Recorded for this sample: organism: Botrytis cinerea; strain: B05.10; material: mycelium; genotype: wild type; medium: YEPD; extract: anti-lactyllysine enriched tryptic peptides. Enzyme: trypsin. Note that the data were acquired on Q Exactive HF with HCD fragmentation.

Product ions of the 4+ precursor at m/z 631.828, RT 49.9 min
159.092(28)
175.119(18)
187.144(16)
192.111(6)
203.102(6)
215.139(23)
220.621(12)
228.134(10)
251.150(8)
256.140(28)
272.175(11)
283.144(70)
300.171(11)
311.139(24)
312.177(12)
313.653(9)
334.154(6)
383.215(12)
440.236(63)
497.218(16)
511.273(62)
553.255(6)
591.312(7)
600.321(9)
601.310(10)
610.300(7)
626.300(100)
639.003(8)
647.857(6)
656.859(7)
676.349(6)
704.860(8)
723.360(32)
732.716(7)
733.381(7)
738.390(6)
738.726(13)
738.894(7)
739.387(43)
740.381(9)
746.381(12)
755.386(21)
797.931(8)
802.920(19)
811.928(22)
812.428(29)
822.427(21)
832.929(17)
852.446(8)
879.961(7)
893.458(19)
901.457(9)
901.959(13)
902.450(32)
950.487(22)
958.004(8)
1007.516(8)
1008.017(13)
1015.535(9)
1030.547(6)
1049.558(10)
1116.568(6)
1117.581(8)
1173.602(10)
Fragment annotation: 175.119 (y1+), 312.177 (y2+), 383.215 (y3+), 192.111 (y3++), 440.236 (y4+), 220.621 (y4++), 511.273 (y5+), 256.140 (y5++), 626.300 (y6+), 313.653 (y6++), 739.387 (y7+), 902.450 (y8+), 1015.535 (y9+), 1173.602 (y11+), 832.929 (y16++), 901.457 (y17++), 601.310 (y17+++), 958.004 (y18++), 639.003 (y18+++), 738.726 (y20+++), 311.139 (b2+), 497.218 (b3+), 610.300 (b4+), 1030.547 (b8+), 1117.581 (b9+), 676.349 (b11++), 704.860 (b12++), 755.386 (b13++), 811.928 (b14++), 893.458 (b15++), 1007.516 (b17++), 746.381 (b13-H2O++), 802.920 (b14-H2O++), 283.144 (a2+), 251.150 (internal LH), 272.175 (internal WL-CO), 300.171 (internal WL), 334.154 (internal FW), 159.092 (imm. W), 812.428 (b14++ isotope), 901.959 (y17++ isotope), 1008.017 (b17++ isotope)
Candidates:
1. YFWLLHGLSPHGTIYIDAGAHR 99%
Elemental formula: C120H170N32O29
Theoretical neutral mass: 2523.2811 Da
Share of listed intensity explained: 78%
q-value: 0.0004
Residues whose order the peaks leave open: Y1-F2, G7-L8, P10-H11
Likely co-fragmented peptide: TLVQVGLC(cam)AFR, 2+, precursor 632.35. Ions: 215.139 (b2+), 553.255 (y4+), 723.360 (y6+), 822.427 (y7+), 950.487 (y8+), 1049.558 (y9+)